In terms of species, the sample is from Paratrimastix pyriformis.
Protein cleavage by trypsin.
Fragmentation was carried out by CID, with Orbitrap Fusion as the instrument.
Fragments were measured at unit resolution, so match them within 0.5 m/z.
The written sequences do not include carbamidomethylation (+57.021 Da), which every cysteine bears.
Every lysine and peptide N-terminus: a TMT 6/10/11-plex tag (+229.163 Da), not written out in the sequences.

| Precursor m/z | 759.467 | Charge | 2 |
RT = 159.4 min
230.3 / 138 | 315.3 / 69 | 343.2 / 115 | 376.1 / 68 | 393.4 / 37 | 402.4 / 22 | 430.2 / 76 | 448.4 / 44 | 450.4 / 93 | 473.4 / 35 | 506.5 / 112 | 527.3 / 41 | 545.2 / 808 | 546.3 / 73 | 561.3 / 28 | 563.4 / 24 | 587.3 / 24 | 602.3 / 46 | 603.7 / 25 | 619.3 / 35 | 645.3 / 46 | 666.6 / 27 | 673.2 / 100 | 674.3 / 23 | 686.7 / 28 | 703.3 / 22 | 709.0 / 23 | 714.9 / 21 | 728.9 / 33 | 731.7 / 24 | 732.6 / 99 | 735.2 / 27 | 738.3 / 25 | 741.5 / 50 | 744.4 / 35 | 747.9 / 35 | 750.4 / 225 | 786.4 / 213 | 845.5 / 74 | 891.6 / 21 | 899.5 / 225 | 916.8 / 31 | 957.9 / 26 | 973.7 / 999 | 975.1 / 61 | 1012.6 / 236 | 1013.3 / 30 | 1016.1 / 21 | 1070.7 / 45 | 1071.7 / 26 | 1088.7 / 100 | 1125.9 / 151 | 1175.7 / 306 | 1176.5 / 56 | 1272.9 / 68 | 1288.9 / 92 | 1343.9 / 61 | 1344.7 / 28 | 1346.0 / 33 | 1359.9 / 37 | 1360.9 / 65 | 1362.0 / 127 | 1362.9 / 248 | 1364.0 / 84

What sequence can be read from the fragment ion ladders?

Precursor m/z = 759.467, charge = 2+, neutral mass = 1516.919 Da.

y series (read from the C-terminus; start 19.018, water plus a proton):
y? 393.4: +374.4 = a gap (residues unknown)
y? 506.5: +113.1 = L/I
y? 619.3: +112.8 = L/I
y? 732.6: +113.3 = L/I
y? 845.5: +112.9 = L/I
y? 973.7: +128.2 = maybe Q, or A + G; order not shown
y? 1088.7: +115.0 = D
y? 1175.7: +87.0 = S
Taking the last y ion from MH+ leaves 342.2 = L/I with the terminal +229.16

Series: b; read from: N-terminus; start: a proton (1.007):
b1 343.2: +342.2 = L/I with the terminal +229.16
b2 430.2: +87.0 = S
b3 545.2: +115.0 = D
b? 673.2: +128.0 = maybe Q, or A + G; order not shown
b? 786.4: +113.2 = L/I
b? 899.5: +113.1 = L/I
b? 1012.6: +113.1 = L/I
b? 1125.9: +113.3 = L/I
b? 1272.9: +147.0 = F
b? 1343.9: +71.0 = A
End of the b ladder to MH+ - H2O: 156.0 = R

That gives LSD<gap 128.0>LLLLFAR; these steps do not settle the rest. Leu and Ile weigh the same, so both are written L.

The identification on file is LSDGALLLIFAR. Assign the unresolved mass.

128.0: GA, 128.059 by calculation
Total: 1516.918 Da calculated, 1516.919 Da from the precursor.

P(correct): 0.99
Peak annotations: a1 (315.3) | b1 (343.2) | y3-NH3 (376.1) | y3 (393.4) | a2 (402.4) | b2 (430.2) | y4 (506.5) | b3-H2O (527.3) | b3 (545.2) | b3 isotope (546.3) | y5 (619.3) | a5 (645.3) | b5 (673.2) | b5 isotope (674.3) | y6 (732.6) | precursor-H2O++ (750.4) | b6 (786.4) | y7 (845.5) | b7 (899.5) | y9 (973.7) | b8 (1012.6) | y10-H2O (1070.7) | y10 (1088.7) | b9 (1125.9) | y11 (1175.7) | b10 (1272.9) | b11 (1343.9) | b11 isotope (1344.7)